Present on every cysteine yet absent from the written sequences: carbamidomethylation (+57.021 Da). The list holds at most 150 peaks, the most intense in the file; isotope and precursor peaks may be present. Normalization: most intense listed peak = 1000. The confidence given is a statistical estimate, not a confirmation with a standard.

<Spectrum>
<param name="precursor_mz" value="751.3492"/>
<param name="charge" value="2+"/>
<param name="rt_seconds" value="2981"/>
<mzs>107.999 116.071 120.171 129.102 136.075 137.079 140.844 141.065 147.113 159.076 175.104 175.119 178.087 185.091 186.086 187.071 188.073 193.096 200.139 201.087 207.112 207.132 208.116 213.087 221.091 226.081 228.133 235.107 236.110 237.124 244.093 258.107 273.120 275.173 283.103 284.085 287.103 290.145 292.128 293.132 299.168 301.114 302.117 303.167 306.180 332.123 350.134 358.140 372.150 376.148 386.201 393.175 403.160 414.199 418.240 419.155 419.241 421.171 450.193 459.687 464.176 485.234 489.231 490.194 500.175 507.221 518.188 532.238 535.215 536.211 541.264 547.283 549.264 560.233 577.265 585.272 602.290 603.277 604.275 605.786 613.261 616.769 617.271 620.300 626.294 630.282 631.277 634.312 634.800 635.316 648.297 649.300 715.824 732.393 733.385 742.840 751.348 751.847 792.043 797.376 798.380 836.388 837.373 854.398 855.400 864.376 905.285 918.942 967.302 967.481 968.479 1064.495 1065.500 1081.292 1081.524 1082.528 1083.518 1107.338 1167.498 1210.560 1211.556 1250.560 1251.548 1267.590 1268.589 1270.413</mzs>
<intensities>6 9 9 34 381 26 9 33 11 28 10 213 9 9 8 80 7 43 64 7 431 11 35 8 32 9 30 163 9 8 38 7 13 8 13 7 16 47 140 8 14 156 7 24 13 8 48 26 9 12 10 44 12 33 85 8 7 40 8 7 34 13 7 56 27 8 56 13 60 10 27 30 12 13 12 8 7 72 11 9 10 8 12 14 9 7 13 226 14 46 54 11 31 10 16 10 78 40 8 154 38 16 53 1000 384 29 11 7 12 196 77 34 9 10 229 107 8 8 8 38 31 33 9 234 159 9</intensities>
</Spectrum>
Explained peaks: 175.119 = y_1, 290.145 = y_2, 418.240 = y_3, 547.283 = y_4, 634.312 = y_5, 797.376 = y_6, 854.398 = y_7, 967.481 = y_8, 1081.524 = y_9, 541.264 = y_9++, 1210.560 = y_10, 605.786 = y_10++, 1267.590 = y_11, 715.824 = y_12++, 235.107 = b_2, 292.128 = b_3, 421.171 = b_4, 535.215 = b_5, 648.297 = b_6, 273.120 = y_2-NH3, 836.388 = y_7-H2O, 837.373 = y_7-NH3, 1064.495 = y_9-NH3, 1250.560 = y_11-NH3, 403.160 = b_4-H2O, 518.188 = b_5-NH3, 630.282 = b_6-H2O, 207.112 = a_2, 393.175 = a_4, 507.221 = a_5, 620.300 = a_6, 742.840 = precursor-NH3++, 751.348 = precursor++, 159.076 = GE-CO internal, 187.071 = GE internal, 193.096 = YG-CO internal, 200.139 = NI-CO internal, 221.091 = YG internal, 226.081 = EN-H2O internal, 228.133 = NI internal, 244.093 = EN internal, 283.103 = GEN-H2O internal, 301.114 = GEN internal, 332.123 = YGE-H2O internal, 350.134 = YGE internal, 414.199 = GENI internal, 464.176 = YGEN internal, 136.075 = Y immonium, 137.079 = Y immonium iso1, 188.073 = GE internal iso1, 208.116 = a_2 iso1, 236.110 = b_2 iso1, 293.132 = b_3 iso1, 302.117 = GEN internal iso1, 419.241 = y_3 iso1, 635.316 = y_5 iso1, 649.300 = b_6 iso1, 751.847 = precursor++ iso1, 798.380 = y_6 iso1, 855.400 = y_7 iso1, 968.479 = y_8 iso1, 1065.500 = y_9-NH3 iso1, 1082.528 = y_9 iso1, 1211.556 = y_10 iso1, 1268.589 = y_11 iso1
Plausible peptides:
1. AYGENIGYSEKDR, near certain
Mods: none
Chemical formula: C64H96N18O24
Monoisotopic mass: 1500.6845 Da
Precursor error: -0.4 ppm
Intensity explained: 88%
Bonds covered: 12 of 12
Source protein: Sodium/potassium-transporting ATPase subunit beta-1 (Atp1b1, P14094)
Location: 279-291
Protein's organism: Mus musculus
Neutral mass: 1500.684 Da
Residues whose order the peaks leave open: none

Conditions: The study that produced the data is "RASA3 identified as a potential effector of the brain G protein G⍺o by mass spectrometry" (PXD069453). The biological material was derived from Mus musculus. Experimental condition: material: whole brain lysate immunoprecipitate; treatment: anti-Gαo IP, GTPγS; dose: 100 µM nucleotide; extract: gel plug in-gel tryptic digest. Digestion protease: trypsin. Data were collected with HCD fragmentation on Q Exactive Plus.